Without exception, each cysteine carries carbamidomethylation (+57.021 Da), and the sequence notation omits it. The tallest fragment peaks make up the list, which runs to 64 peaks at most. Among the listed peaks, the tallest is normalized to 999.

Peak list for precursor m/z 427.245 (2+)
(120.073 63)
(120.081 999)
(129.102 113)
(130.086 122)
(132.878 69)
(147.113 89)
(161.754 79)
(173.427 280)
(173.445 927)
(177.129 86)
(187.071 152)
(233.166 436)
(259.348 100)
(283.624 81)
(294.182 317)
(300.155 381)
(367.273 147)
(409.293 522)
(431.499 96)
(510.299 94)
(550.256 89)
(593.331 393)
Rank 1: GEIFLFK - fairly confident
Modified residues: none | Elemental formula: C43H64N8O10 | Monoisotopic mass: 852.4745 Da | Bond coverage: 4 of 6 | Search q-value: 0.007 | Source protein: Matrix metalloproteinase-25 (Mmp25, Q3U435) | Residues: 383-389 | Species: Mus musculus | Residues whose order the peaks leave open: G1-E2, F4-L5
Peaks accounted for:
(120.073 63) unknown
(120.081 999) F immonium
(129.102 113) y1-H2O+
(130.086 122) y1-NH3+
(132.878 69) unknown
(147.113 89) y1+
(161.754 79) unknown
(173.427 280) unknown
(173.445 927) unknown
(177.129 86) unknown
(187.071 152) b2+
(233.166 436) unknown
(259.348 100) unknown
(283.624 81) unknown
(294.182 317) y2+
(300.155 381) b3+
(367.273 147) unknown
(409.293 522) unknown
(431.499 96) unknown
(510.299 94) unknown
(550.256 89) unknown
(593.331 393) unknown

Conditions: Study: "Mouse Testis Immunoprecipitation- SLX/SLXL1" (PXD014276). The sample analysed here came from Mus musculus. Experimental condition: material: testis lysate; treatment: SLX/SLXL1 antibody immunoprecipitation. Protein cleavage by trypsin. The peptide ions were fragmented by HCD.